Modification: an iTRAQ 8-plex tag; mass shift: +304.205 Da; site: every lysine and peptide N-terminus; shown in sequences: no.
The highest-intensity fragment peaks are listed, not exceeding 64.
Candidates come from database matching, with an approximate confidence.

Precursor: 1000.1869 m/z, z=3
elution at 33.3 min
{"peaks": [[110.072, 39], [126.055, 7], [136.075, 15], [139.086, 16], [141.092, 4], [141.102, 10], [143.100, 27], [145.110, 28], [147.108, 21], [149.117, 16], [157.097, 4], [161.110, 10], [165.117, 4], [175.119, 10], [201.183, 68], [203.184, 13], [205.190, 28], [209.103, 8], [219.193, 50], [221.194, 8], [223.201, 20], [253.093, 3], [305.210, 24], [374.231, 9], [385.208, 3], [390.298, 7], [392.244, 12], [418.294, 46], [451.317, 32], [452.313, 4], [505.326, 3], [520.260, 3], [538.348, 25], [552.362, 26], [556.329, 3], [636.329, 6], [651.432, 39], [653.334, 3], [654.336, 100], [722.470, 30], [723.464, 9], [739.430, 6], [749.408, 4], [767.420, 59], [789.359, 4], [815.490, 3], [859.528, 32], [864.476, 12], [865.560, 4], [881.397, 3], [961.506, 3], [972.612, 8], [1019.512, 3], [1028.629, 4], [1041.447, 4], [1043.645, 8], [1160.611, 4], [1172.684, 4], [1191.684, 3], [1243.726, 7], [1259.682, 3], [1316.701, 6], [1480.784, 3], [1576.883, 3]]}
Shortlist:
1) SFDIPPPPMGPDHDYYTIISK 99%
PTMs: only the fixed ones | Monoisotopic mass: 2997.5408 Da | Share of listed intensity explained: 40% | Bond coverage: 11 of 20 | Source protein: Phosphoglycerate mutase (A0A3Q1FM62) | Location: 118-138 | Taxon: Acanthochromis polyacanthus
Marked peaks:
| m/z | ion |
|---|---|
| 654.336 | b(3) |
| 767.420 | b(4) |
| 651.432 | y(3) |
| 110.072 | imm. H |
| 451.317 | y(1) |
| 538.348 | y(2) |
| 305.210 | cleaved tag |
| 136.075 | imm. Y |
| 864.476 | b(5) |
| 392.244 | b(1) |
| 636.329 | b(3)-H2O |
| 739.430 | a(4) |
| 1028.629 | y(6) |
| 865.560 | y(5) |
| 749.408 | b(4)-H2O |
| 1019.512 | y(15)++ |
| 1191.684 | y(7) |
| 520.260 | int(PPPPM) |

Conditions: This sample is of Acanthochromis polyacanthus origin. Conditions of this sample: material: whole brain; time: juvenile, 5 weeks old; extract: protein, tryptic peptides, SCX fractionated; mixed channels: control and elevated CO2 (short-term, long-term, inter-generational) for sensitive and tolerant parental phenotypes. Enzyme used for proteolysis: trypsin. The mass spectrometer used for acquisition was Q Exactive HF.